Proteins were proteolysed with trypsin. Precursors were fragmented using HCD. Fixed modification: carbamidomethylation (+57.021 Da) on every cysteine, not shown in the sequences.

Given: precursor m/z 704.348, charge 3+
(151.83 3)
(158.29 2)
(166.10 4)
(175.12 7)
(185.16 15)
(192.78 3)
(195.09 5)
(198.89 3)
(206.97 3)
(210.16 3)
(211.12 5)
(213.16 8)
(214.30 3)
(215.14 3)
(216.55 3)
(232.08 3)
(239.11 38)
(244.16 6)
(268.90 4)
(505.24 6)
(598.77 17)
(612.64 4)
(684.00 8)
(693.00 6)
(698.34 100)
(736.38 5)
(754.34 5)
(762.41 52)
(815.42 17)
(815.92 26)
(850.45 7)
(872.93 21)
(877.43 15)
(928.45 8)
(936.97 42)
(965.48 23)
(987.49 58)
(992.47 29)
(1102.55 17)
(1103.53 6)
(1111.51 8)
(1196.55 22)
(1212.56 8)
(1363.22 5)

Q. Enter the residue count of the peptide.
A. It contains 19 residues.

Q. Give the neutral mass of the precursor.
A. (m/z − 1.00728) × 3 = 2110.022 Da.

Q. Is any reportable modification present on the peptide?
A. Modifications to report: none.

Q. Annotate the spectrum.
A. 175.12 -> y1 +R | 762.41 -> y7 | 877.43 -> y8 +D | 1102.55 -> y10 +PQ | 736.38 -> y13++ +RVN | 815.42 -> y15++ +SA | 872.93 -> y16++ +D | 936.97 -> y17++ +Q | 987.49 -> y18++ +T | 239.11 -> b2 +HT | 505.24 -> b9++ | 754.34 -> b14++ | 928.45 -> y17-NH3++ | 992.47 -> b9-NH3 | 211.12 -> a2 | 698.34 -> prec-H2O+++ | 215.14 -> internal TL | 815.92 -> y15++ isotope

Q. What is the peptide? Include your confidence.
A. {"HTQDSARVNPQDGTNTLTR": "99%"}

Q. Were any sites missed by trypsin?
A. 1; cleavage was missed after R7.